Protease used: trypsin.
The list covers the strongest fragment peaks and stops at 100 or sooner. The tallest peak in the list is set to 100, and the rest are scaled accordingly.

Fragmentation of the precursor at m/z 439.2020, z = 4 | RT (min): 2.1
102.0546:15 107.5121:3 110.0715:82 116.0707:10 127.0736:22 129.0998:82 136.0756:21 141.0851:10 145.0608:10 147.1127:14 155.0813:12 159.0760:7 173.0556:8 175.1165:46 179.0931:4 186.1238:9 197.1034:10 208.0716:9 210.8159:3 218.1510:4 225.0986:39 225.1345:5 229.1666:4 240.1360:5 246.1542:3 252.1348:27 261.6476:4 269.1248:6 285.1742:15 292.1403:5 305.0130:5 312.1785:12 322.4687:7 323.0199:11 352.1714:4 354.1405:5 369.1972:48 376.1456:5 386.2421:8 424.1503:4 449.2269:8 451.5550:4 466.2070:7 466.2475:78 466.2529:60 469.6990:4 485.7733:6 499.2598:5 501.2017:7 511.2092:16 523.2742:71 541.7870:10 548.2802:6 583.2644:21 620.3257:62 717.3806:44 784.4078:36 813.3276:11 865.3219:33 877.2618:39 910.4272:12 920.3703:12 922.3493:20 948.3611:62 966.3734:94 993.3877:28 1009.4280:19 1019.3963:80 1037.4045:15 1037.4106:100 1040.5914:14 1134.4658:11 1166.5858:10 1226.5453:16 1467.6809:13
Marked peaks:
175.12,y1 +R
312.18,y2 +H
369.20,y3 +G
466.25,y4 +P
523.27,y5 +G
620.33,y6 +P
717.38,y7 +P
225.10,b2 +SH
354.14,b3 +E
376.15,b6²⁺ +EMH
865.32,b7 +N
966.37,b8 +T
1037.41,b9 +A
1134.47,b10 +P
352.17,y3-NH3
449.23,y4-NH3
948.36,b8-H2O
1019.40,b9-H2O
197.10,a2
155.08,internal PG
252.13,internal PPG
292.14,internal PGH
102.05,Imm-E
110.07,Imm-H
Suggested sequence: SHEEMHNTAPPGPGHR
Match probability: 99%
Could also be: none found
Formula: C72H108N26O24S; Mass error: +2.2 ppm; Share of listed intensity explained: 57%; Backbone bonds with an ion: 12 of 15; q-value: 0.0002; Termini: one end was not made by the enzyme